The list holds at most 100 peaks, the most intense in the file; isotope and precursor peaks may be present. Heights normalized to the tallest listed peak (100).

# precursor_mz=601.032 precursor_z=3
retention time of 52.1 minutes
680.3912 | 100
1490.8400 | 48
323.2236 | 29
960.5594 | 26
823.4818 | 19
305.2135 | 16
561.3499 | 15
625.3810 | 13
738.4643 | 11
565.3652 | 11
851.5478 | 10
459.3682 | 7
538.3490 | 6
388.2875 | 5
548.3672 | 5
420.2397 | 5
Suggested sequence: (tmtpro)-FIDNRIISSK(tmtpro)
Chance of being right: 0.99
Close rivals: none close
PTMs: a TMTpro tag on the N-terminus and a TMTpro tag on K10
Elemental formula: C69[13C]14H139N17[15N]4O22
Monoisotopic mass: 1800.0755 Da
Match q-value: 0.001
Taxon: Homo sapiens
Order taken from the database: F1-I2, N4-R5, S9-K10
Identified fragments: 305.2135 -> cleaved tag, 538.3490 -> y2, 561.3499 -> y7^2+, 565.3652 -> b2, 625.3810 -> y3, 680.3912 -> b3, 738.4643 -> y4, 851.5478 -> y5

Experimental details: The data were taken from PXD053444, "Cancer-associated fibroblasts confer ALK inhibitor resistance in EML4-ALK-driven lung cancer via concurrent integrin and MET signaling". The sample material stems from Homo sapiens. Experimental condition: run type: fraction series; extract: whole proteome (no phospho-enrichment); tmt channels: vehicle (DMSO) or ALK inhibitor (AL1), monoculture or coculture with fibroblasts, 4 replicates each; fraction: 01. The enzyme used for digestion was trypsin. Acquisition instrument: Q Exactive.